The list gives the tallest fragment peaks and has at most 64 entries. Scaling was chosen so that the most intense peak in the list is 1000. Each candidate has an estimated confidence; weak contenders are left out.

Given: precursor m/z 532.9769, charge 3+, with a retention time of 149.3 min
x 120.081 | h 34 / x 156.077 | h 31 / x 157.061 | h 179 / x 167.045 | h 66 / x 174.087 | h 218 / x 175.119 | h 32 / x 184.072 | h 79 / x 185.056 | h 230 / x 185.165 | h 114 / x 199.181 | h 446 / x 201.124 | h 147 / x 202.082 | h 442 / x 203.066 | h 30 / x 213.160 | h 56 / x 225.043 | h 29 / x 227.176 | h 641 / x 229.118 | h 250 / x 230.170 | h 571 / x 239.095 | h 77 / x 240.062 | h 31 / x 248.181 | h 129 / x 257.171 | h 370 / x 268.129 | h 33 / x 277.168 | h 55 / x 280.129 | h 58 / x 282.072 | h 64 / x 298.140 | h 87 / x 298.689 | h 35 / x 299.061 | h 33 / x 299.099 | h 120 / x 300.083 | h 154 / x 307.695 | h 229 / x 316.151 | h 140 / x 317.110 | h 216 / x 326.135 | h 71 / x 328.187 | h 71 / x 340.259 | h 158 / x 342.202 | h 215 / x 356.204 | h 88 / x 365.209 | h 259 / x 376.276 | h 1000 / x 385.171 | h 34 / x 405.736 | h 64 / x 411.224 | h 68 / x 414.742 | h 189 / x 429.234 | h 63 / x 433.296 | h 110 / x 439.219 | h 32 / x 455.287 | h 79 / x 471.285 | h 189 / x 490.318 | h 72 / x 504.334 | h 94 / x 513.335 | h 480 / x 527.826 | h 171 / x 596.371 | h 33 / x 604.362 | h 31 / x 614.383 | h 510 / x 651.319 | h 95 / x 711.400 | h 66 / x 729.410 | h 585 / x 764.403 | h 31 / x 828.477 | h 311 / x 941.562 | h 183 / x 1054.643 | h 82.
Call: NSDLLLLVDTHK(+229.16)
Confidence: 0.99
Molecular formula: C68[13C]4H122N17[15N]O22 | Theoretical neutral mass: 1595.9086 Da | Mass error: +0.2 ppm | Bond coverage: 9 of 11
Peak labels: y_1 = 376.276, y_2 = 513.335, y_2 2+ = 257.171, y_3 = 614.383, y_3 2+ = 307.695, y_4 = 729.410, y_4 2+ = 365.209, y_5 = 828.477, y_5 2+ = 414.742, y_6 = 941.562, y_6 2+ = 471.285, y_7 = 1054.643, y_7 2+ = 527.826, b_2 = 202.082, b_3 = 317.110, y_3-H2O = 596.371, y_3-H2O 2+ = 298.689, y_4-H2O = 711.400, y_4-H2O 2+ = 356.204, y_5-H2O 2+ = 405.736, b_2-H2O = 184.072, b_2-NH3 = 185.056, b_3-H2O = 299.099, b_3-NH3 = 300.083, a_2 = 174.087, int(LV-CO) = 185.165, int(LL-CO) = 199.181, int(DL-CO) = 201.124, int(SD) = 203.066, int(LV) = 213.160, int(LL) = 227.176, int(DL) = 229.118, int(SDL-H2O) = 298.140, int(SDL) = 316.151, int(LVD) = 328.187, int(LLL) = 340.259, int(DLL) = 342.202, int(SDLL) = 429.234, int(DLLL) = 455.287, cleaved tag = 230.170

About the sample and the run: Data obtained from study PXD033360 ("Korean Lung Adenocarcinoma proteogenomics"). Taxonomy: Homo sapiens. Recorded for this sample: material: lung tissue; clinical group: never-smoker lung adenocarcinoma without EGFR or ALK alteration; extract: tryptic peptides, high-pH reversed-phase fraction, global proteome; fraction: 9. Proteolysis: trypsin. MS/MS on Q Exactive, fragmentation by HCD.